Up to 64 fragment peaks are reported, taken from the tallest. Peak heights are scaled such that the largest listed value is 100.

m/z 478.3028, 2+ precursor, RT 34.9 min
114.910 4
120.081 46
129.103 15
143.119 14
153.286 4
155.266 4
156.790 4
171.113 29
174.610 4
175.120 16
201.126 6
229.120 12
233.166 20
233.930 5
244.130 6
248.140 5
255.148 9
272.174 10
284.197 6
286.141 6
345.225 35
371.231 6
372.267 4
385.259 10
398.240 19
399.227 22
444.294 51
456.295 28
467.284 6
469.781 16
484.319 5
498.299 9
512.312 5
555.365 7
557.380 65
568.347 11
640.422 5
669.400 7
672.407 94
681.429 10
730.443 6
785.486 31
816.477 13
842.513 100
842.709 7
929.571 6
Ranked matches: {"LGLDLVGLR": "99%"}
Molecular formula: C43H78N12O12
Precursor mass error: +5.1 ppm
Bond coverage: 7 of 8
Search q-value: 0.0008
From protein: mRNA interferase RelE/StbE (SAMN02745219_03323, A0A1M6M411)
Precursor neutral mass: 954.591 Da
Order not shown by the fragments: G7-L8
Assigned peaks:
143.119: a2
171.113: b2
175.120: y1
201.126: internal LD-CO
229.120: internal LD
284.197: b3
286.141: internal GLD
345.225: y3
371.231: a4
399.227: b4
444.294: y4
512.312: b5
557.380: y5
672.407: y6
785.486: y7
842.513: y8

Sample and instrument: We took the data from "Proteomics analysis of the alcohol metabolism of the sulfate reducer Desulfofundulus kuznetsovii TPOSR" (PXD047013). Derived from Desulfofundulus sp. TPOSR. Experimental condition: strain: TPOSR (DSM 110707); genome: GCF_011393055.1; material: cells; treatment: lactate (20 mM) as electron donor; time: mid-exponential phase. The proteins were cleaved with trypsin. Spectra were recorded on Orbitrap Exploris 480 using HCD fragmentation.